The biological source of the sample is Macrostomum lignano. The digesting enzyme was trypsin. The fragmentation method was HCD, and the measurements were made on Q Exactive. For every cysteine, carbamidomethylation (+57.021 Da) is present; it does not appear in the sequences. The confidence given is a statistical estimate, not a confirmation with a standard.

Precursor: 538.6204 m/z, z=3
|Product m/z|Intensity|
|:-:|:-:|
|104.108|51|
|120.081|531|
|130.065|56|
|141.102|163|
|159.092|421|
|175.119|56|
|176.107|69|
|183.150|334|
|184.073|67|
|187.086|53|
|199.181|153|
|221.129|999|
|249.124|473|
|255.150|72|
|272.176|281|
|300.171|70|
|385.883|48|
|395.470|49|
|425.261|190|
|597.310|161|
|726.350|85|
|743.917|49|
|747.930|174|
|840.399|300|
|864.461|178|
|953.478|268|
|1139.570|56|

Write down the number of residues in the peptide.
Residue count: 13.

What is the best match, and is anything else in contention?
TFLLWLNEGDHIR
Assignment confidence: 0.99
Other contenders: nothing close

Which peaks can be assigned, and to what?
y1 = 175.12, y3 = 425.26, y5 = 597.31, y6 = 726.35, y7 = 840.40, y8 = 953.48, y9 = 1139.57, b2 = 249.12, a2 = 221.13, int. LW-CO = 272.18, int. LW = 300.17, Imm-F = 120.08, Imm-W = 159.09

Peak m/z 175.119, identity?
The ion y1 accounts for m/z 175.119: the last residue (R), charge 1+.

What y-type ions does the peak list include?
y1, y3, y5, y6, y7, y8 and y9.

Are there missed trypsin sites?
There are none.

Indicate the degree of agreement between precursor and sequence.
Compared with the calculated m/z (538.6193), the error amounts to +2.0 ppm.